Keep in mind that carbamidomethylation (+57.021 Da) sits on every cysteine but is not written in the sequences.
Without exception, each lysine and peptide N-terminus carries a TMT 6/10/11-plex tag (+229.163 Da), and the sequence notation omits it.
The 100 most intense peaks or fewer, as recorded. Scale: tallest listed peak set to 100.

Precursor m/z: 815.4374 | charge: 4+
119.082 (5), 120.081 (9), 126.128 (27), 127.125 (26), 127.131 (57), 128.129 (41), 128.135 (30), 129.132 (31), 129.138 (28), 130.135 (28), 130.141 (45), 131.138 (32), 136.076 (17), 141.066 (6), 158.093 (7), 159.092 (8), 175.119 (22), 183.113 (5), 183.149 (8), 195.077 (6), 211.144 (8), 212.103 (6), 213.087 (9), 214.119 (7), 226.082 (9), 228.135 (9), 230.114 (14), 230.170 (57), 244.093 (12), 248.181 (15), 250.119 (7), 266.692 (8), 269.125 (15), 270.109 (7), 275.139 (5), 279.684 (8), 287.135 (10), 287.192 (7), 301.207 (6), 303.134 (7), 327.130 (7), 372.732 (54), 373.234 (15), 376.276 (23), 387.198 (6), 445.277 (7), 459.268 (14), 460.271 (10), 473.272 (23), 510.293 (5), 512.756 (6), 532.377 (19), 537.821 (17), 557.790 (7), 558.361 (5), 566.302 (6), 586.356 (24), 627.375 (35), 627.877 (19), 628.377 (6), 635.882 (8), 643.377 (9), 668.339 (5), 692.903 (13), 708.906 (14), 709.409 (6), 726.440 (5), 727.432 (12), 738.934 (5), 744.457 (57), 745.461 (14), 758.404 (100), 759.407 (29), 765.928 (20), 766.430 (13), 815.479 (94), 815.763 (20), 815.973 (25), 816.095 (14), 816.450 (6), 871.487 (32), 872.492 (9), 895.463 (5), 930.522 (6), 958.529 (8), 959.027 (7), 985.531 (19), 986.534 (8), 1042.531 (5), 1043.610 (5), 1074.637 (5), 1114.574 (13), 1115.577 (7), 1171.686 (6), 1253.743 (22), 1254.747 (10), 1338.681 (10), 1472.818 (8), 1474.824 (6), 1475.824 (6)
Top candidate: GWIGDINETQGTQVNYPILADPDRK
Probability correct: 99%
Modified residues: only the fixed ones | Error: +3.6 ppm | Bonds covered: 17 of 24 | Observed mass: 3257.720 Da
Identified fragments: tag reporter at 126.128, tag reporter at 127.125, tag reporter at 127.131, tag reporter at 128.129, tag reporter at 128.135, tag reporter at 129.132, tag reporter at 129.138, tag reporter at 130.135, tag reporter at 130.141, tag reporter at 131.138, immonium Y at 136.076, immonium W at 159.092, internal PI-CO at 183.149, internal PI at 211.144, internal TQ-H2O at 212.103, internal DP at 213.087, internal VN at 214.119, internal NE-H2O at 226.082, internal IN at 228.135, internal TQ at 230.114, cleaved tag at 230.170, internal NE at 244.093, y2 2+ at 266.692, internal TQG-H2O at 269.125, internal TQG at 287.135, b1 at 287.192, y4 2+ at 372.732, y4 2+ M+1 at 373.234, y1 at 376.276, a2 at 445.277, b2 at 473.272, internal PILAD at 510.293, y2 at 532.377, a3 at 558.361, b3 at 586.356, y9 2+ at 627.375, y9 2+ M+1 at 627.877, y9 2+ M+2 at 628.377, b4 at 643.377, y10 2+ at 708.906, y10 2+ M+1 at 709.409, y4-H2O at 726.440, y4-NH3 at 727.432, y4 at 744.457, y4 M+1 at 745.461, b5 at 758.404, b5 M+1 at 759.407, y11 2+ at 765.928, y11 2+ M+1 at 766.430, b6 at 871.487, b6 M+1 at 872.492, y6 at 930.522, y15 2+ at 958.529, y15 2+ M+1 at 959.027, b7 at 985.531, b7 M+1 at 986.534, y7 at 1043.610, b8 at 1114.574, b8 M+1 at 1115.577, y9 at 1253.743, y9 M+1 at 1254.747

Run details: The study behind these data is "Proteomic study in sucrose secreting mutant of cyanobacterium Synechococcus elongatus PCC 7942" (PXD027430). The biological source of the sample is Synechococcus elongatus PCC 7942 = FACHB-805. Proteomic analysis of a Synechococcus elongatus PCC 7942 strain engineered for inducible sucrose secretion, to see how sucrose export changes the proteome. Samples were TMT-labelled and pooled, so the single run holds several conditions mixed together. Recorded for this sample: strain: PCC 7942. The digest was prepared with trypsin. Mass spectrometer used: Q Exactive HF.